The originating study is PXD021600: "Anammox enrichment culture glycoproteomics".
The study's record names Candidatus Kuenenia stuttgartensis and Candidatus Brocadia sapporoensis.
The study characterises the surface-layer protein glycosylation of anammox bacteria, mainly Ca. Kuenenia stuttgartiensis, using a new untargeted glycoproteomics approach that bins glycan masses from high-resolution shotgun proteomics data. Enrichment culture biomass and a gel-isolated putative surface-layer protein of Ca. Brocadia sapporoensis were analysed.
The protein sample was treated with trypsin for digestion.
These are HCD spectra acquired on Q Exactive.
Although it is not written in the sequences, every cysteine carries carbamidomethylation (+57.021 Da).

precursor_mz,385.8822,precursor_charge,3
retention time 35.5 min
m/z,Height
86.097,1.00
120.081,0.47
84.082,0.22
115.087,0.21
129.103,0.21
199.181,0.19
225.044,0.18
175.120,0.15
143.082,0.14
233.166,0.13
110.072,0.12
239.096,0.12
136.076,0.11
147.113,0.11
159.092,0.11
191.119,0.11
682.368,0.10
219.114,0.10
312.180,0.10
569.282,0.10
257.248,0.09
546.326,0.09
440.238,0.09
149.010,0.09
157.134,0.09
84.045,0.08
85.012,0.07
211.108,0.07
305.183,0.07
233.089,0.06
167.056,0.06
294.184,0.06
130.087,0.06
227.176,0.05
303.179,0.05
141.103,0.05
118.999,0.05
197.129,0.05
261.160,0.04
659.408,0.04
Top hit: AAAFLLEHGAR
Reliability: 50%
Close rivals: AAAFLIEHGAR (50%)
Ion assignments (top candidate): 84.045 is imm E-18; 86.097 is imm L/I; 110.072 is imm H; 115.087 is a2; 120.081 is imm F; 143.082 is b2; 175.120 is y1; 191.119 is int AF-28; 199.181 is int LL-28; 219.114 is int AF; 227.176 is int LL; 233.166 is int FL-28; 261.160 is int FL; 303.179 is y3; 440.238 is y4; 569.282 is y5; 682.368 is y6